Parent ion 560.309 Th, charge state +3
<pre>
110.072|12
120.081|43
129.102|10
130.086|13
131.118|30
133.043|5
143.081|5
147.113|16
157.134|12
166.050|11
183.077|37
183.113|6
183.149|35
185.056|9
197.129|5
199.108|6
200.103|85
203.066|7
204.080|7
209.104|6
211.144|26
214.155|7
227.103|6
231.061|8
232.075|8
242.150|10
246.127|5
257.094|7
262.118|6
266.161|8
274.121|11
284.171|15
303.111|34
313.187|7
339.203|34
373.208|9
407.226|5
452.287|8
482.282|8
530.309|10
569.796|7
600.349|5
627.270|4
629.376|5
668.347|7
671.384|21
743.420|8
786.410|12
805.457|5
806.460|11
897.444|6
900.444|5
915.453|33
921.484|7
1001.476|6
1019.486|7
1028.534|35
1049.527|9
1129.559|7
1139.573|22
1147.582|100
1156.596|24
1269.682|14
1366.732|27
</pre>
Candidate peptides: {"AQLPLQIEDAARPEK": "99%"}
Molecular formula: C73H123N21O24
Theoretical neutral mass: 1677.9050 Da
Explained intensity: 44%
Bond coverage: 11 of 14
Fragment matches: 129.102 is y1-H2O+, 130.086 is y1-NH3+, 147.113 is y1+, 183.077 is b2-NH3+, 200.103 is b2+, 313.187 is b3+, 339.203 is QLP internal, 373.208 is y3+, 452.287 is QLPL internal, 569.796 is y10-H2O++, 600.349 is y5+, 671.384 is y6+, 786.410 is y7+, 897.444 is y8-H2O+, 915.453 is y8+, 1028.534 is y9+, 1139.573 is y10-NH3+, 1156.596 is y10+, 1269.682 is y11+, 1366.732 is y12+

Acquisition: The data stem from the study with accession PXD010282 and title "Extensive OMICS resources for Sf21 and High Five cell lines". The study covers Spodoptera frugiperda and Trichoplusia ni. Enzyme used for proteolysis: trypsin. Processing: isotope clusters collapsed and converted to charge 1; other peaks left as measured.